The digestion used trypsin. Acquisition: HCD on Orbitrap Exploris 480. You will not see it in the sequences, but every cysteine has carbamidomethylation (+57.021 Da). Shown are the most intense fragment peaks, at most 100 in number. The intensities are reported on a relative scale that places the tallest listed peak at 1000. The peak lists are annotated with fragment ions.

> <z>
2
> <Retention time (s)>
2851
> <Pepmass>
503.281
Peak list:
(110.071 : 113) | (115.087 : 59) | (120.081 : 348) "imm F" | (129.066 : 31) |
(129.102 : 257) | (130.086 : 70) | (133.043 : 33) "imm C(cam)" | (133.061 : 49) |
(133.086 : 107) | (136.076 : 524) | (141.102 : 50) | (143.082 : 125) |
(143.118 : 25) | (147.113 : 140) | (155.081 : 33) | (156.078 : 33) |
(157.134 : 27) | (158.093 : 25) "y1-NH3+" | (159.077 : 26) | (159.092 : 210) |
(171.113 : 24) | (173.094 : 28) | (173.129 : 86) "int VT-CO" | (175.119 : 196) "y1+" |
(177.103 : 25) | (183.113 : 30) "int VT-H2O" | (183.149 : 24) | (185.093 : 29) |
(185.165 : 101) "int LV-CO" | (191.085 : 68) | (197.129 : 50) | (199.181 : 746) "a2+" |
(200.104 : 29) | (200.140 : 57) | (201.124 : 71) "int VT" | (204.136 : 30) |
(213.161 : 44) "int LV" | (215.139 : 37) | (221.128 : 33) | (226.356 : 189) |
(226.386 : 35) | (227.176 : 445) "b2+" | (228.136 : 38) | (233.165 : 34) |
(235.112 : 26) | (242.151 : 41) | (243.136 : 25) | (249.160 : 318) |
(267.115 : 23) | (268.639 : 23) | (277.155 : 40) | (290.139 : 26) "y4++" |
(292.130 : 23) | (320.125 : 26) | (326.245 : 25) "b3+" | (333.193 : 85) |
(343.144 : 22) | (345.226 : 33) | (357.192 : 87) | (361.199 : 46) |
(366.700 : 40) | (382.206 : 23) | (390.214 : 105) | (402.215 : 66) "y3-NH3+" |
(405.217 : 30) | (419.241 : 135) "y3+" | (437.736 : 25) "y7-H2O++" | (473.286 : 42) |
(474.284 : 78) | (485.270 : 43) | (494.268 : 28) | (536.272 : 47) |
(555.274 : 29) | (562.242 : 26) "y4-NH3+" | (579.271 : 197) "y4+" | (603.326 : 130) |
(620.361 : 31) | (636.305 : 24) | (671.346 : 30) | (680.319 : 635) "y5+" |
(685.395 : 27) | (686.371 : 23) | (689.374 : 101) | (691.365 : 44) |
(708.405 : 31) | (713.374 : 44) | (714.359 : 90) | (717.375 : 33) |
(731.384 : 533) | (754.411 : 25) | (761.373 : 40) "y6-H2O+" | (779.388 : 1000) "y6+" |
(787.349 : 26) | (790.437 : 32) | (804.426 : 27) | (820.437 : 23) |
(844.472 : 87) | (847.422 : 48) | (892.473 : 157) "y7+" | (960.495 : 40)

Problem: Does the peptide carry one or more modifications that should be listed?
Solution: None.

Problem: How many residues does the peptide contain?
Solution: 8 residues long.

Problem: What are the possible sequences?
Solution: LLVTCPFR
Estimated confidence: firm, 99%
Further peaks fit a co-eluting peptide: YIQELWR, 2+, precursor 504.27. Ions: b2+ 277.155, y2+ 361.199, b3+ 405.217, y3+ 474.284, y4+ 603.326, y5+ 731.384, y6+ 844.472